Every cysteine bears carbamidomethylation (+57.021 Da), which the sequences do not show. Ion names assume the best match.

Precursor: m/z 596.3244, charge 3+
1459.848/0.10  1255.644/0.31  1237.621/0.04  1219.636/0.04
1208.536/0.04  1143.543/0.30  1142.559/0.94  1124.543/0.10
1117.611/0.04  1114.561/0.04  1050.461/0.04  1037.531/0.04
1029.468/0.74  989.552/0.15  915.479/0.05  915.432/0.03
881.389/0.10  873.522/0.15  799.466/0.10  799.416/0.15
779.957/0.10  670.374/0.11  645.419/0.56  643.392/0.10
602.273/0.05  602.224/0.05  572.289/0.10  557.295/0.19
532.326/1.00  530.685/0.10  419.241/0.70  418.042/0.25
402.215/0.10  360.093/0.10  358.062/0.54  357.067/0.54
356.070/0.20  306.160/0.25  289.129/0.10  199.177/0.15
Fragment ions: y2 +MR at 306.160, y3 +I at 419.241, y4 +I at 532.326, y5 +L at 645.419, y7 +DL at 873.522, y9 +ED at 1117.611, b5 at 557.295, b6 +L at 670.374, b7 +E at 799.416, b9 +DD at 1029.468, b10 +L at 1142.559, b11 +L at 1255.644, y2-NH3 at 289.129, y3-NH3 at 402.215, b10-H2O at 1124.543, b11-H2O at 1237.621, a10 at 1114.561
Possible sequences:
1. KLADELEDDLLIIMR [0.99]
Modifications: none | Elemental formula: C78H135N19O26S | Monoisotopic mass: 1785.9546 Da | Matched intensity: 63% | Bond coverage: 9 of 14 | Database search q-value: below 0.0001 | Neutral mass: 1785.951 Da | Order not shown by the fragments: K1-E5, M14-R15

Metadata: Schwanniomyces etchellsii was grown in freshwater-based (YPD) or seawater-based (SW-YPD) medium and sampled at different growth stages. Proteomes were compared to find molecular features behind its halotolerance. Digestion of the proteins employed trypsin. Measured on TripleTOF 6600+.